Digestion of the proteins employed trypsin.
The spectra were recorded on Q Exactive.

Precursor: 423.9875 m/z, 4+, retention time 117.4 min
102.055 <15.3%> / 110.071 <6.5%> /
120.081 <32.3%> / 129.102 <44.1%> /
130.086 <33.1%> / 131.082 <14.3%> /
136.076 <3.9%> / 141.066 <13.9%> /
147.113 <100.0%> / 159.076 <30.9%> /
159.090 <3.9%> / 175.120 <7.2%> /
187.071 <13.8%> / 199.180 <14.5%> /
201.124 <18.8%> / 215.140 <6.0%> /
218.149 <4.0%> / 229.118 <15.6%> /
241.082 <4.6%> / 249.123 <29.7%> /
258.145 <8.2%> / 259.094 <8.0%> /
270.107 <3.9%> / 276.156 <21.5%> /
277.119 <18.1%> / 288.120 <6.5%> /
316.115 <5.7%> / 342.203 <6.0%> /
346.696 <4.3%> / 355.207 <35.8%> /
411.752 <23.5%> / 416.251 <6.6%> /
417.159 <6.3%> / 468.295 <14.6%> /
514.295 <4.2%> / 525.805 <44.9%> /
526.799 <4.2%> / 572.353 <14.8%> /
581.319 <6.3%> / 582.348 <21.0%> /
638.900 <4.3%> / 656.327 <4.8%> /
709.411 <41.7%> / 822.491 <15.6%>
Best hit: TGEELLDLIHRPTAK - 99%
Calculated mass: 1691.9206 Da; Precursor mass error: +0.2 ppm; Share of listed intensity explained: 78%; Backbone bonds with an ion: 12 of 14; Precursor neutral mass: 1691.921 Da; Residues the ladder does not order: T1-G2, P12-T13
Peaks accounted for: 102.06 [imm(E)] | 110.07 [imm(H)] | 129.10 [y1-H2O] | 130.09 [y1-NH3] | 131.08 [a2] | 141.07 [b2-H2O] | 147.11 [y1] | 159.08 [b2] | 187.07 [int. GE] | 201.12 [y2-NH3] | 218.15 [y2] | 229.12 [int. LD] | 241.08 [int. EE-H2O] | 259.09 [int. EE] | 270.11 [b3-H2O] | 288.12 [b3] | 316.12 [int. GEE] | 342.20 [int. LLD] | 346.70 [y6-NH3++] | 355.21 [y6++] | 411.75 [y7++] | 416.25 [y4] | 417.16 [b4] | 468.30 [y8++] | 525.81 [y9++] | 572.35 [y5] | 582.35 [y10++] | 638.90 [y11++] | 709.41 [y6] | 822.49 [y7]